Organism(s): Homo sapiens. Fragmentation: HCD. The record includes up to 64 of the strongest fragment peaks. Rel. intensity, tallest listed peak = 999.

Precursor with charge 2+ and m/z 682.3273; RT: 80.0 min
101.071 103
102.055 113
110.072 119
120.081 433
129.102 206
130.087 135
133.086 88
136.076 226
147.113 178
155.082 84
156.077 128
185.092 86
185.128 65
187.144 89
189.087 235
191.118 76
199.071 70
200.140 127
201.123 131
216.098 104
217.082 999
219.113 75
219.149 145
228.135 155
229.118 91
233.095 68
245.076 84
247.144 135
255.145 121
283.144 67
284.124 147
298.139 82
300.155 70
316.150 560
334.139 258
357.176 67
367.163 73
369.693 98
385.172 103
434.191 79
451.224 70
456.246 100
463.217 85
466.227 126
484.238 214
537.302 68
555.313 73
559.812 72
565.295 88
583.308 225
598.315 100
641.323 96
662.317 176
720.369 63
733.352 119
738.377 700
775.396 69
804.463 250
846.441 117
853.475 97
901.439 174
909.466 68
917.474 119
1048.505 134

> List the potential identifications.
{"SEVFYPGETVVH": "99%"}

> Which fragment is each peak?
156.077 -> y1 | 255.145 -> y2 | 641.323 -> y6 | 738.377 -> y7 | 369.693 -> y7²⁺ | 901.439 -> y8 | 451.224 -> y8²⁺ | 1048.505 -> y9 | 217.082 -> b2 | 316.150 -> b3 | 463.217 -> b4 | 720.369 -> y7-H2O | 199.071 -> b2-H2O | 298.139 -> b3-H2O | 189.087 -> a2 | 155.082 -> int PG | 201.123 -> int TV | 219.149 -> int VF-CO | 229.118 -> int EV | 247.144 -> int VF | 284.124 -> int PGE | 385.172 -> int PGET | 484.238 -> int PGETV | 583.308 -> int PGETVV | 102.055 -> imm(E) | 110.072 -> imm(H) | 120.081 -> imm(F) | 136.076 -> imm(Y)

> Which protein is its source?
Sigma non-opioid intracellular receptor 1 (SIGMAR1, Q99720), residues 143 to 154.

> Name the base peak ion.
You are looking at b2 at m/z 217.082, which corresponds to the first 2 residues (SE), charge 1+.

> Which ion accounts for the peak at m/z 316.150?
The ion at m/z 316.150 is b3, corresponding to the first 3 residues (SEV), charge 1+.